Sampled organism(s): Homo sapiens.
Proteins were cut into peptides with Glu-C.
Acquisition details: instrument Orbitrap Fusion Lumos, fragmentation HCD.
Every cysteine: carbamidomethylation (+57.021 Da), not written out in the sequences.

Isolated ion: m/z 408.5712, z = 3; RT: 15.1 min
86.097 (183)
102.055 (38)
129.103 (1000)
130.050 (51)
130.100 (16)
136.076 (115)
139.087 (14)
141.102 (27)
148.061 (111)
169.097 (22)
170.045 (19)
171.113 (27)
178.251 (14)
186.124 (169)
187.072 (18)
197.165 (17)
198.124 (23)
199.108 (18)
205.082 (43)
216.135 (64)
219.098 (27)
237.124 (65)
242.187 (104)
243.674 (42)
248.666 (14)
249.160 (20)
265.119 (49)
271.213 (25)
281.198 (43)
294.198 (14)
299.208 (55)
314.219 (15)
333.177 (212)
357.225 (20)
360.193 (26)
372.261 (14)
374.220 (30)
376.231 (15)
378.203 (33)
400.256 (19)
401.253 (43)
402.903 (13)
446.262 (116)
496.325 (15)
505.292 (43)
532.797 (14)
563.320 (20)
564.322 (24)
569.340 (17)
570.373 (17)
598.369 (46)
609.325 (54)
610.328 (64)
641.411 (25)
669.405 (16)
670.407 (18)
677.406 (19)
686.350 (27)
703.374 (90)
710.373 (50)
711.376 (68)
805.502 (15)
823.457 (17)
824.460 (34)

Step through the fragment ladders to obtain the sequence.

A neutral mass of 1222.692 Da follows from the precursor at m/z 408.5712 with charge 3+.

Starting from water plus a proton (19.018), the y series reads from the C-terminus:
y1 148.061: +129.043 = E
y2 205.082: +57.021 = G
y3 333.177: +128.095 = K
y4 446.262: +113.085 = L/I
y5 609.325: +163.063 = Y
y6 710.373: +101.048 = T
y7 823.457: +113.084 = L/I
The whole peptide (MH+) lies 400.24 above the last y ion, matching residues not identified by this step

Take a proton (1.007) as the start and read the b series from the N-terminus:
b2 216.135: +215.128 = a gap that may be K + S (this step gives no order)
b4 401.253: +185.118 = a gap that may be G + K (this step gives no order)

That gives [gap 215.128][gap 185.118]LTYLKGE; these steps do not settle the rest. L = Leu or Ile.

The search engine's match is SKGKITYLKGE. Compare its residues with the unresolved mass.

SK accounts for the 215.128 gap (calc. 215.127).
GK accounts for the 185.118 gap (calc. 185.116).
Calculated mass 1222.692 Da; observed 1222.692 Da.

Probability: 98%
Explained peaks: y3 (333.177); immonium L/I (86.097); y4 (446.262); immonium Y (136.076); y1 (148.061); b2 (216.135); internal GKI (299.208); y5 (609.325); y1-H2O (130.050); y6 (710.373); b4 (401.253); y2 (205.082); immonium E (102.055); internal ITY (378.203); internal ITY-H2O (360.193); b2-H2O (198.124); b5-NH3²⁺ (249.160); internal GKIT (400.256); b2-NH3 (199.108); y2-H2O (187.072); y7 (823.457); b5-H2O (496.325); internal KGK (314.219); b5-H2O²⁺ (248.666)